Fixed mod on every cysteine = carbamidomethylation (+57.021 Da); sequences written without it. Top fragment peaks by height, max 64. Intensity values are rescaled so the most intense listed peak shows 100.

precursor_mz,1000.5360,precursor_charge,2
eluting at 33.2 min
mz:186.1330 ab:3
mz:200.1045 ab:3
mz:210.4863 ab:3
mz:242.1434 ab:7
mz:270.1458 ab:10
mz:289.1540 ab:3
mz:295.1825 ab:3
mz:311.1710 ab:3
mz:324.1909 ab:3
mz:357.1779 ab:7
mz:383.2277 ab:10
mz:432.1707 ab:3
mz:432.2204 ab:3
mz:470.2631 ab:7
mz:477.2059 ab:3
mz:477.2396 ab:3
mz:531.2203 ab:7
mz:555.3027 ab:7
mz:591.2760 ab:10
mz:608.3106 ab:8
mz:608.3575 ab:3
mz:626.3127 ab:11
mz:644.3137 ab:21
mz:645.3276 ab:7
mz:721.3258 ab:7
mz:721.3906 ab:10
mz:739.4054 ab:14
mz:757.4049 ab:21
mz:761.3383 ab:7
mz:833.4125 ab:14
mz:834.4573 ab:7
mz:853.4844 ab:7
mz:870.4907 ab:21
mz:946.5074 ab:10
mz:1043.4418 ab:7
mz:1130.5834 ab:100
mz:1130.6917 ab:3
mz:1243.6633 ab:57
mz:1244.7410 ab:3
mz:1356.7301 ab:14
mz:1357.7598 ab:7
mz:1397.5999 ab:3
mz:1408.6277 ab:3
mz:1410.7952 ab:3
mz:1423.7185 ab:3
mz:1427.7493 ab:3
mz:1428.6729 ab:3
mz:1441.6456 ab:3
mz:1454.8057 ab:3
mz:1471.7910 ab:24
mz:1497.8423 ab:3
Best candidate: ISSIQDILPSLELSNQSR
Confidence: strong, 90%
Mods: none; Error: -0.6 ppm; Bond coverage: 7 of 17; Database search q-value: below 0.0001; Observed mass: 1999.057 Da
Peaks accounted for:
m/z 270.1458: b3-H2O
m/z 357.1779: int(IQD)
m/z 383.2277: b4-H2O
m/z 470.2631: int(IQDI)
m/z 591.2760: y5
m/z 626.3127: b6-H2O
m/z 644.3137: b6
m/z 739.4054: b7-H2O
m/z 757.4049: b7
m/z 833.4125: y7
m/z 870.4907: b8
m/z 946.5074: y8
m/z 1130.5834: y10
m/z 1243.6633: y11
m/z 1356.7301: y12
m/z 1471.7910: y13

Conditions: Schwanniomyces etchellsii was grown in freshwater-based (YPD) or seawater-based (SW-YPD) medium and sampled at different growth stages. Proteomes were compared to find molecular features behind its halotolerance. Conditions of this sample: organism: Schwanniomyces etchellsii; strain: CECT 11406; material: yeast cells. Digest: trypsin. The spectra were recorded on TripleTOF 6600+.